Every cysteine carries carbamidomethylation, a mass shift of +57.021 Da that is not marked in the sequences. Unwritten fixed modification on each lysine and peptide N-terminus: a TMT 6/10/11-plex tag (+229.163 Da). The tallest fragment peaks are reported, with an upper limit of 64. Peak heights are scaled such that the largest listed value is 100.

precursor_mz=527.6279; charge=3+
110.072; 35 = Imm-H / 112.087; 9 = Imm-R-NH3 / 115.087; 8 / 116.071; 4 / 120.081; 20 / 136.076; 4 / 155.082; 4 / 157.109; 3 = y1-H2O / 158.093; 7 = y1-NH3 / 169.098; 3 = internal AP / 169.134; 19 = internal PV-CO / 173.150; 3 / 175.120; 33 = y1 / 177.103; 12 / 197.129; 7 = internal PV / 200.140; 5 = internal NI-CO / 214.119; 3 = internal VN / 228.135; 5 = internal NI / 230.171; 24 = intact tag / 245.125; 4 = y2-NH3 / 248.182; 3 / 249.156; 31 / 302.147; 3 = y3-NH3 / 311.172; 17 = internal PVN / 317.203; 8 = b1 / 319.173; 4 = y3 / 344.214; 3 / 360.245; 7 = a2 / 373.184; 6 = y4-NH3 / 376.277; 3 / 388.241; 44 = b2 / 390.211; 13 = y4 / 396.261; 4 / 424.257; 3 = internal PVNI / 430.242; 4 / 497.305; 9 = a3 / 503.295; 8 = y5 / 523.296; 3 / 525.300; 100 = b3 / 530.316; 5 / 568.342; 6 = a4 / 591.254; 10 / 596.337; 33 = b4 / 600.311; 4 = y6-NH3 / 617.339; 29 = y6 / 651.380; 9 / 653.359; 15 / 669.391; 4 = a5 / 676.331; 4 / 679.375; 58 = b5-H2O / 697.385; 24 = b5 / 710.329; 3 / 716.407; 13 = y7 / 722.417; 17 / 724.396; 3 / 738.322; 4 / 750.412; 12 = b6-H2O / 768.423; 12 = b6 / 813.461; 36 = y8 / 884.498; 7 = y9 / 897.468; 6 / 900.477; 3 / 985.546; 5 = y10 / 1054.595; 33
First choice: SAHATAPVNIAGSR
Confidence in the match: 99%
Mods: only the fixed ones; Theoretical neutral mass: 1579.8633 Da; Precursor error: -0.9 ppm; Intensity explained: 74%; Backbone bonds with an ion: 12 of 13

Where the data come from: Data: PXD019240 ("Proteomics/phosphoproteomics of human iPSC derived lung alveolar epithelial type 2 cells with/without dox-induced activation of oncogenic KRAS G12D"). Sampled organism(s): Homo sapiens. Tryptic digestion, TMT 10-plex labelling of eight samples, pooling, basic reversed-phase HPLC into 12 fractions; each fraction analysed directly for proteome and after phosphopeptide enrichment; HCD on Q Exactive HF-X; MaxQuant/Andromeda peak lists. Recorded for this sample: strain: iPSC line with NKX2-1 GFP and SFTPC tdTomato reporters; material: iPSC-derived alveolar epithelial type 2 cells; genotype: doxycycline-inducible KRAS G12D in AAVS1; extract: whole proteome; tmt mix: doxycycline vs vehicle. Cleaved with trypsin. Tandem mass spectra were obtained on Q Exactive HF-X. Note that fragments of known charge are reported as if singly charged.